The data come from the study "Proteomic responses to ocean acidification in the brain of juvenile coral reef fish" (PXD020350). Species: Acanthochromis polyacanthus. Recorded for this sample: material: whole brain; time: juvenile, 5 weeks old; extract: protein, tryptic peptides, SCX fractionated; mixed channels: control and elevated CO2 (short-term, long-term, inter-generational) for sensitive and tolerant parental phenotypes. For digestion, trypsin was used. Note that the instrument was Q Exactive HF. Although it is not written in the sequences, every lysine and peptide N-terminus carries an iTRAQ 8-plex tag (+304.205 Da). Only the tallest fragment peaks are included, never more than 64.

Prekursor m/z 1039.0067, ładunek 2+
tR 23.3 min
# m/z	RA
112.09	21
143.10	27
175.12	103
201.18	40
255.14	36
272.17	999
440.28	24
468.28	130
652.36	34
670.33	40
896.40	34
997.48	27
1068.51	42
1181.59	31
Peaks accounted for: 175.12 = y1+ +R; 272.17 = y2+ +P; 468.28 = b1+ +Y; 997.48 = b6+; 1068.51 = b7+ +A; 1181.59 = b8+ +I; 255.14 = y2-NH3+; 652.36 = b3-H2O+; 440.28 = a1+; 112.09 = imm(R-NH3)
Interpretation: YTTPDDAIPEPGEDPR, probability 90%
Molecular formula: C83[13C]7H137N22[15N]O33
Monoisotopic mass: 2075.9954 Da
Explained intensity: 91%
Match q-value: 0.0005
From protein: Guanine nucleotide-binding protein G(s) subunit alpha (GNAS, A0A3Q1GYW9)
Position in protein: 303-318
Organism: Acanthochromis polyacanthus
Stretches of unproven order: T2-D6, P9-D14